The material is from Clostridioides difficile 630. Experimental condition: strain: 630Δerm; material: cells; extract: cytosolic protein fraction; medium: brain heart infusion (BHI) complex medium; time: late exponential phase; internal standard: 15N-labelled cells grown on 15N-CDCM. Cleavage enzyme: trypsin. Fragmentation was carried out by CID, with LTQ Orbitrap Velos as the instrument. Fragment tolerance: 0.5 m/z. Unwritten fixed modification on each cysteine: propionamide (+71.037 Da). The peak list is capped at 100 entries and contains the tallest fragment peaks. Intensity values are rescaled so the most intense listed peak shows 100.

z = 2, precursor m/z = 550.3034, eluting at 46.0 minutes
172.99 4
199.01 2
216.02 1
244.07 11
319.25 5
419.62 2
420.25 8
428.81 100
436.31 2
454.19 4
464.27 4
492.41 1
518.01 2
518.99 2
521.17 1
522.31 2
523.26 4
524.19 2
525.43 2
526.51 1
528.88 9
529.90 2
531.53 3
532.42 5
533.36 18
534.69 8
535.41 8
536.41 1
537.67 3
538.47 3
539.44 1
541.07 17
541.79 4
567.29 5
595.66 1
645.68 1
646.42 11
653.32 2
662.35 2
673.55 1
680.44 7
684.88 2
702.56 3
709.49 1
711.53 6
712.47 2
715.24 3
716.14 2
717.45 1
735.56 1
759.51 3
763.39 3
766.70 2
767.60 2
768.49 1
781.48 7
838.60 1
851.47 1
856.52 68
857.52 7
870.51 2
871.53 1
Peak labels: y3 +DGK 319.25 | y4 +T 420.25 | y5 +L 533.36 | y6 +I 646.42 | y7 +I 759.51 | y8 +P 856.52 | y8^2+ 428.81 | y9^2+ +A 464.27 | b2 +DG 172.99 | b3 +A 244.07 | b5 +PI 454.19 | b6 +I 567.29 | b7 +L 680.44 | b8 +T 781.48 | b7-18 662.35 | b8-18 763.39 | prec-18^2+ 541.07 | y8 isotope 857.52
Peptide call: DGAPIILTDGK, probability 99%
Calculated mass: 1098.5921 Da | Explained intensity: 73% | Bonds covered: 7 of 10 | From protein: Cell wall binding protein cwp11 (cwp11, Q183N0) | Residues: 176-186 | Neutral mass: 1098.592 Da | Residues whose order the peaks leave open: D1-G2, D9-K11